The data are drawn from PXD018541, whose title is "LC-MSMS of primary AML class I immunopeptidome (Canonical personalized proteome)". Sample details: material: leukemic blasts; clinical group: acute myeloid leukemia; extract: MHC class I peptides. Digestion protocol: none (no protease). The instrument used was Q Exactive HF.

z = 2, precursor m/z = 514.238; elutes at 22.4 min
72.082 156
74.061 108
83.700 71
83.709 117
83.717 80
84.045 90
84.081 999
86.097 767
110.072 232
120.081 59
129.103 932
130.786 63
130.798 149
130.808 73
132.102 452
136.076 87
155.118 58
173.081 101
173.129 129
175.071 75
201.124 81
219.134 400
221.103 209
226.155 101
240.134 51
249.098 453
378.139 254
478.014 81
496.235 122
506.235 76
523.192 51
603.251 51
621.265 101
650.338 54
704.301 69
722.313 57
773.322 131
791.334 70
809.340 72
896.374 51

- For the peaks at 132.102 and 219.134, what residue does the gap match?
  The residue matching the gap of 87.032 is serine (S), residue mass 87.032.

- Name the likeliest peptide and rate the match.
    (pyro)-QHEKDTSSL (99%)

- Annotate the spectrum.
  y1 (132.10), y2 (219.13), y6 (650.34), b2 (249.10), b3 (378.14), b4 (506.24), b5 (621.27), b6 (722.31), b7 (809.34), b8 (896.37), y2-H2O (201.12), b5-H2O (603.25), b6-H2O (704.30), b7-H2O (791.33), a1 (84.05), a2 (221.10), int SS (175.07), imm(T) (74.06), imm(K-NH3) (84.08), imm(L/I) (86.10), imm(H) (110.07)

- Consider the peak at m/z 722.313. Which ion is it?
  The signal at m/z 722.313 corresponds to b6, namely the first 6 residues (QHEKDT), charge 1+.

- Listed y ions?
  y1, y2 and y6.

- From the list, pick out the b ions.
  b2, b3, b4, b5, b6, b7 and b8.

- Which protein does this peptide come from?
  RUN and FYVE domain-containing protein 1 (RUFY1, Q96T51), residues 566 to 574.